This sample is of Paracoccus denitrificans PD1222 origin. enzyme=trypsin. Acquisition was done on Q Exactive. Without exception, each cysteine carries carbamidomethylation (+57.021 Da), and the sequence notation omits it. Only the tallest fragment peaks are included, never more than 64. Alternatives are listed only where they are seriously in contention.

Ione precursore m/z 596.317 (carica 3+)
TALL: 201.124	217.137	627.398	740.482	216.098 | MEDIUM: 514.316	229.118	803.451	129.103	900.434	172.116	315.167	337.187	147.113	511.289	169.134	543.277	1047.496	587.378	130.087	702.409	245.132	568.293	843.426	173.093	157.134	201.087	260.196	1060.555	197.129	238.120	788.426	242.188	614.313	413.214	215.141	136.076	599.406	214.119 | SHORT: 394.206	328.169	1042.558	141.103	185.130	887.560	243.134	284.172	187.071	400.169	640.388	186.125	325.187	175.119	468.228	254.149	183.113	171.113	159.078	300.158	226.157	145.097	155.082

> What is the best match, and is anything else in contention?
DITNVALDAATDVEVLK (0.90)

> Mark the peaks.
129.10: y1-H2O
130.09: y1-NH3
147.11: y1
201.12: a2
229.12: b2
242.19: y2-H2O
260.20: y2
300.16: internal ALD
315.17: internal TNV
543.28: b5
587.38: y5
614.31: b6
702.41: y6
803.45: y7
1042.56: y10-H2O
1060.56: y10
Likely interfering peptide: RIPFILFGPEFWHK (3+, m/z 596.33): y2 284.17, b4 514.32, b5 627.40, b6 740.48, y7 900.43